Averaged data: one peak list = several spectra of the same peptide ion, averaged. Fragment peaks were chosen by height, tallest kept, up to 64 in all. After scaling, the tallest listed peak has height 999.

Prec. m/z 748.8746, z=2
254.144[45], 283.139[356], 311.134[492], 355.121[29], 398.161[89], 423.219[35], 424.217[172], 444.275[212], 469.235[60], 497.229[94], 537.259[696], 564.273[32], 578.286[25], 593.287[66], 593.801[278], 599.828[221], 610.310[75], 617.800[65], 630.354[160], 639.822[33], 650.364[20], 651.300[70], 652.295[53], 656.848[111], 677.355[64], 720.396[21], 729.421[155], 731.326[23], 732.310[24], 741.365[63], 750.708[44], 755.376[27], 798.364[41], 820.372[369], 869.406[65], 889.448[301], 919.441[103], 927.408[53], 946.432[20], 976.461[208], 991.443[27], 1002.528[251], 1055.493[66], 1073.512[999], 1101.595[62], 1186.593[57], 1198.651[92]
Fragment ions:
int PGV: 254.144
a2+: 283.139
b2+: 311.134
int APND: 398.161
y3+: 423.219
b3+: 424.217
y10++: 537.259
b5+: 578.286
y11++: 593.801
b6+: 677.355
y6-H2O+: 731.326
y6-NH3+: 732.310
y7+: 820.372
y8+: 919.441
y9+: 976.461
y10-H2O+: 1055.493
y10+: 1073.512
y11+: 1186.593
What it could be: {"FYLPGVAPNDFEK": "99%"}
Mods: none
Elemental formula: C72H101N15O20
Bond coverage: 6 of 12
Stretches of unproven order: F1-Y2, A7-D10, F11-K13

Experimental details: Species sampled: Zea mays. Peptides were fragmented with CID.